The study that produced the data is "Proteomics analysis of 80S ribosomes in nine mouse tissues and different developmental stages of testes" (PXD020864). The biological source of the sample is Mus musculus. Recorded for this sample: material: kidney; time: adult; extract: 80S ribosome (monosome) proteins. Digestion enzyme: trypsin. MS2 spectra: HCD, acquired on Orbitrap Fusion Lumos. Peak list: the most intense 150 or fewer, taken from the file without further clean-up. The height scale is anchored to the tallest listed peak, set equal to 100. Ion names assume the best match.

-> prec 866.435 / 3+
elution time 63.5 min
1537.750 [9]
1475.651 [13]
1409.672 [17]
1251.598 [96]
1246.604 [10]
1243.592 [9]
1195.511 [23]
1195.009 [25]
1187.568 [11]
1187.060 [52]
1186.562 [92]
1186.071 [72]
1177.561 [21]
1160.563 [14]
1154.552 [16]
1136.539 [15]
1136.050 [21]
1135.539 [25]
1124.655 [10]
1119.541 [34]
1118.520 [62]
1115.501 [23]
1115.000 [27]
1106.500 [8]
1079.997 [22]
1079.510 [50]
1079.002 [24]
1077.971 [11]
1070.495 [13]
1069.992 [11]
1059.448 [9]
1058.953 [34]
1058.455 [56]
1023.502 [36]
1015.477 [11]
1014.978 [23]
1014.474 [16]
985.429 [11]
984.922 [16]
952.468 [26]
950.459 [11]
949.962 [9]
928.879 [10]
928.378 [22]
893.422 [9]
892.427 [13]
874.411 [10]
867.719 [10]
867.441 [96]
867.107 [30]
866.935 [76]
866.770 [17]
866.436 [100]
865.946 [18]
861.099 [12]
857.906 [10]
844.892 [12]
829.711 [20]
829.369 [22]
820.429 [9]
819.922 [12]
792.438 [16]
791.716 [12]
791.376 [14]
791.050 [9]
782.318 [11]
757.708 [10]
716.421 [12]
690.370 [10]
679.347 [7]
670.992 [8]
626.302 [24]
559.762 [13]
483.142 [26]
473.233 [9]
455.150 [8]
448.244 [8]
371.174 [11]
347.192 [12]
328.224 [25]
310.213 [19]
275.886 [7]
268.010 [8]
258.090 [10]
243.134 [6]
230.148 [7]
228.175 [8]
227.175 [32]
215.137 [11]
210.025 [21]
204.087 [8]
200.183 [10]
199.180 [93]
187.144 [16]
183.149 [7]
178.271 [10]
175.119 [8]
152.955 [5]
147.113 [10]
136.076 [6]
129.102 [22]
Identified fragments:
- y1, 147.113
- y3, 347.192
- y4, 448.244
- y6, 690.370
- y8, 892.427
- y10, 1118.520
- y10²⁺, 559.762
- y11, 1246.604
- y12, 1409.672
- y13, 1537.750
- y14²⁺, 819.922
- y16²⁺, 949.962
- y17²⁺, 1014.474
- y18²⁺, 1079.002
- y19²⁺, 1135.539
- y20²⁺, 1186.071
- y20³⁺, 791.050
- b2, 227.175
- b3, 328.224
- y1-H2O, 129.102
- y8-H2O, 874.411
- y18-H2O²⁺, 1069.992
- y20-NH3²⁺, 1177.561
- b3-H2O, 310.213
- a2, 199.180
- prec³⁺, 866.436
- immonium Y, 136.076
- a2 13C, 200.183
- y14²⁺ 13C, 820.429
- prec³⁺ 13C, 866.770
- prec³⁺ 13C2, 867.107
- y8 13C, 893.422
- y16²⁺ 13C, 950.459
- y17²⁺ 13C, 1014.978
- y17²⁺ 13C2, 1015.477
- y18-H2O²⁺ 13C, 1070.495
- y18²⁺ 13C, 1079.510
- y20²⁺ 13C, 1186.562
- y20²⁺ 13C2, 1187.060
- y20²⁺ 13C3, 1187.568
Interpretation: LITLEEEMTKYKPESDELTAEK, firm, 99%
Modified residues: none; Formula: C113H185N25O42S; Calculated mass: 2596.2830 Da; Explained intensity: 46%; Organism: Mus musculus